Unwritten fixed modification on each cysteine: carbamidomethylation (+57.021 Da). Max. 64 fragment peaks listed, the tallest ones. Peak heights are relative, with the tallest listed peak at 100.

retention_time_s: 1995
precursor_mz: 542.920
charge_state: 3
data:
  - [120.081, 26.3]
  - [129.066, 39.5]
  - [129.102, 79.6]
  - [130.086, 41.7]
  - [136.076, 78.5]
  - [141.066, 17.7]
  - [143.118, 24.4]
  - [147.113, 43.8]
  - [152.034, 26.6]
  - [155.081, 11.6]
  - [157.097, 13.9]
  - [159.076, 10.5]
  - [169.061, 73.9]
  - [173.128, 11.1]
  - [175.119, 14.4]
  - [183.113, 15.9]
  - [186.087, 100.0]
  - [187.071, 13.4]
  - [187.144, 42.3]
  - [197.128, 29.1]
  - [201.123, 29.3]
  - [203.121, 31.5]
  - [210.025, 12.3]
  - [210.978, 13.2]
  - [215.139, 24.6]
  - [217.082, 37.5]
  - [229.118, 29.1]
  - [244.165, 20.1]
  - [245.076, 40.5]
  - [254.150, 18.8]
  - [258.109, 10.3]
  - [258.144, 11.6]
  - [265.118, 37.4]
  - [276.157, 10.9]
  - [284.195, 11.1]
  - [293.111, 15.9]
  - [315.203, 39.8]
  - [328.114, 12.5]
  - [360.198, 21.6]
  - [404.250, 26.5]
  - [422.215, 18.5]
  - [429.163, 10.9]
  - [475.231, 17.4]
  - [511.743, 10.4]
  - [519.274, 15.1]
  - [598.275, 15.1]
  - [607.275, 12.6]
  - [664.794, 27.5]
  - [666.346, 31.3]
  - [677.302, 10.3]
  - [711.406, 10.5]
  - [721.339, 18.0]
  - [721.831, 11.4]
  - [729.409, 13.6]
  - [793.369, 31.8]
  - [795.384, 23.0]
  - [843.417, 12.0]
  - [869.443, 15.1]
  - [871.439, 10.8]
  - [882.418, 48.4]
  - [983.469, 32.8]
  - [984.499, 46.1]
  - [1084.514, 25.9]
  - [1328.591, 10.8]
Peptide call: GQIDETTSEFDKEK
Probability correct: 0.65
Lower-ranked matches: GQLDETTSEFDKEK (prob. 0.30)
Fragment annotation for the leading candidate:
120.08	imm. F
129.10	y1-H2O
130.09	y1-NH3
147.11	y1
169.06	b2-NH3
186.09	b2
258.14	y2-H2O
276.16	y2
404.25	y3
519.27	y4
598.28	y10-H2O^2
607.28	y10^2
664.79	y11^2
666.35	y5
721.34	y12^2
795.38	y6
882.42	y7
983.47	y8
1084.51	y9
1328.59	y11

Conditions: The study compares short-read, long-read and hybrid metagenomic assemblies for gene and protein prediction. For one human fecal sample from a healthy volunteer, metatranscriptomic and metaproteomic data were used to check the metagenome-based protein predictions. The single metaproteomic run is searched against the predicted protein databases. Sample conditions: organism: human gut metagenome; material: feces; clinical group: healthy; extract: protein fraction from sequential DNA/RNA/protein extraction, in-gel tryptic digest. Protease: trypsin. Recorded on Q Exactive HF.